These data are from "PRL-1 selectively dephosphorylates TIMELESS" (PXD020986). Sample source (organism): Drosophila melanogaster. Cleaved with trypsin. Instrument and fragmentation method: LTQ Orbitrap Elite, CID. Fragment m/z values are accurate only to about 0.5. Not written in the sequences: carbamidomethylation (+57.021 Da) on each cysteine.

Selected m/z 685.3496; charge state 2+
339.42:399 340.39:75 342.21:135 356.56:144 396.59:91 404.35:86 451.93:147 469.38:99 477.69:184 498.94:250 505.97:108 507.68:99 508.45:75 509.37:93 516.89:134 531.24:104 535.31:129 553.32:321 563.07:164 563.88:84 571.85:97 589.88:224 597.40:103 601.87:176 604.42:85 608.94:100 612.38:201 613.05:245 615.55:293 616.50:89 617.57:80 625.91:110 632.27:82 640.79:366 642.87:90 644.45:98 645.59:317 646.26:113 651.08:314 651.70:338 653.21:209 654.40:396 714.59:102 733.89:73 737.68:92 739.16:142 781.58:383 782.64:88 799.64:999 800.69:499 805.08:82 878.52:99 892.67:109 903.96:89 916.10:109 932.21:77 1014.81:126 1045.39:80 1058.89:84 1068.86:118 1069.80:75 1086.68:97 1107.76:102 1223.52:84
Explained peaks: {"y5": 615.55, "y7": 799.64, "y9": 1014.81, "b3": 356.56, "b10": 1086.68, "y3-NH3": 404.35, "y5-H2O": 597.40, "b3-NH3": 339.42, "b5-H2O": 553.32, "y5 iso1": 616.50, "y7 iso1": 800.69}
Best match: QVQSQPSPPHHK (confident, 99%)
Modified residues: none
Precursor mass error: -3.8 ppm
Share of listed intensity explained: 29%
Bonds covered: 4 of 11
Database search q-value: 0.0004
From protein: LP18708p (nocte, Q9W2U7)
Protein's organism: Drosophila melanogaster
Observed mass: 1368.685 Da
Order not fixed by the main ion series: Q1-Q3, S4-Q5, P6-S7, P8-H10, H11-K12